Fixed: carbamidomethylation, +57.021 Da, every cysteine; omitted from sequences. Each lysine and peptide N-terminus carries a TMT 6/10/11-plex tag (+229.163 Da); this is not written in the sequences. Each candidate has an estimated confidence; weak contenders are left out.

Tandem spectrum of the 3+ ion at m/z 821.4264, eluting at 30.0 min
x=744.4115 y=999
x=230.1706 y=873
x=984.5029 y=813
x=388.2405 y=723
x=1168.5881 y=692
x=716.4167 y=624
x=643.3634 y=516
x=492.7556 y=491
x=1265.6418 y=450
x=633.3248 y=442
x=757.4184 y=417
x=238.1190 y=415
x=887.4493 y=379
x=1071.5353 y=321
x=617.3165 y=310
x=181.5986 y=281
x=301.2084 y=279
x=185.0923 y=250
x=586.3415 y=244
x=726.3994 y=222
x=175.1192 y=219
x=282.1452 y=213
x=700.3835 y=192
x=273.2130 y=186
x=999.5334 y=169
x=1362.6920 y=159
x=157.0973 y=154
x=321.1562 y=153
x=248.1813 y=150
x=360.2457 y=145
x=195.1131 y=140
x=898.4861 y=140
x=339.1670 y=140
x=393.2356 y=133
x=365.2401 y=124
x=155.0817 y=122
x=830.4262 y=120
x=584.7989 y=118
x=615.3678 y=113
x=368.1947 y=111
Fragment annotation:
175.1192	y1 +R
617.3165	y6
830.4262	y9 +GGV
887.4493	y10 +G
984.5029	y11 +P
492.7556	y11++
1071.5353	y12 +S
1168.5881	y13 +P
584.7989	y13++
1265.6418	y14 +P
633.3248	y14++
1362.6920	y15 +P
301.2084	b1 +A
388.2405	b2 +S
586.3415	b4 +PT
643.3634	b5 +G
744.4115	b6 +T
898.4861	b8 +PG
999.5334	b9 +T
726.3994	b6-H2O
273.2130	a1
360.2457	a2
615.3678	a5
716.4167	a6
155.0817	PG internal
157.0973	GV internal
185.0923	SP internal
195.1131	PP internal
282.1452	PPS internal
339.1670	PSPG internal
368.1947	PGGGV internal
230.1706	intact tag
Best match: ASPTGTPGTTPPPSPGGGVGGAAWR (prob. 99%)
Molecular formula: C105[13C]4H169N30[15N]O34 | Intensity explained: 85% | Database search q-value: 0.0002 | Organism: Rattus norvegicus | Measured neutral mass: 2461.257 Da | Residues the ladder does not order: P3-T4, P7-G8, G17-V19, G20-W24

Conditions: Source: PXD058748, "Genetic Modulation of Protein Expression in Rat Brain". Derived from Rattus norvegicus. The sample: material: whole brain. The enzyme used for digestion was trypsin. Run on Orbitrap Fusion, fragmented with HCD.